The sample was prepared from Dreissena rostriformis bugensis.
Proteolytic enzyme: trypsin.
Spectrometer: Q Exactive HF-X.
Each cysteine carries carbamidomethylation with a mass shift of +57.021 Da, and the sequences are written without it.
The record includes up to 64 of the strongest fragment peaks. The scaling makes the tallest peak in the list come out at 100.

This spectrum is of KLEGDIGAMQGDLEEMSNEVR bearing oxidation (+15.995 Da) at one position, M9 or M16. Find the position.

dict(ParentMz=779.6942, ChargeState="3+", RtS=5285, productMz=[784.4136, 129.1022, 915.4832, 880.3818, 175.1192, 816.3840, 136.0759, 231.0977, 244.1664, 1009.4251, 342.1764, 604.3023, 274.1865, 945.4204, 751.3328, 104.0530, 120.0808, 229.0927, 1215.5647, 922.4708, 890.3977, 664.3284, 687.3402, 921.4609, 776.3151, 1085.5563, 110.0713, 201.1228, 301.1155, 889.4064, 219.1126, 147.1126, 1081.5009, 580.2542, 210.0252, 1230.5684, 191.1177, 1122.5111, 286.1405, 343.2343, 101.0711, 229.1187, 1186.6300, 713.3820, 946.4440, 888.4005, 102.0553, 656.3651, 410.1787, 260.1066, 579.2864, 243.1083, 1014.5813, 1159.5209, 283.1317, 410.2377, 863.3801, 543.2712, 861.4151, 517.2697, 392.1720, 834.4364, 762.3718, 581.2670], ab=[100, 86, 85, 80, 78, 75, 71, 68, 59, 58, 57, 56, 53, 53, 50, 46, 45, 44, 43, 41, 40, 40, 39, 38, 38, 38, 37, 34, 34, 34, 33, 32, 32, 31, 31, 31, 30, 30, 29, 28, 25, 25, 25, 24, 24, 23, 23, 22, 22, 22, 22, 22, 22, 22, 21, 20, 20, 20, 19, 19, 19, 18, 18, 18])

The ions y6 at 751.3328, y7 at 880.3818 and y8 at 1009.4251 fit M16 and not M9. Modification site M16, peptide KLEGDIGAMQGDLEEM(ox)SNEVR.

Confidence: 0.99
Labelled peaks:
101.07 imm Q
102.06 imm E
104.05 imm M
175.12 y1
260.11 GAM internal
274.19 y2
286.14 GDI internal
301.12 QGD internal
343.23 a3
410.24 b4-H2O
517.27 y4
543.27 b5
604.30 y5
656.37 b6
687.34 y6-CH4SO
713.38 b7
751.33 y6
784.41 b8
816.38 y7-CH4SO
880.38 y7
889.41 y16-NH3++
945.42 y8-CH4SO
1009.43 y8
1122.51 y9
1215.56 b12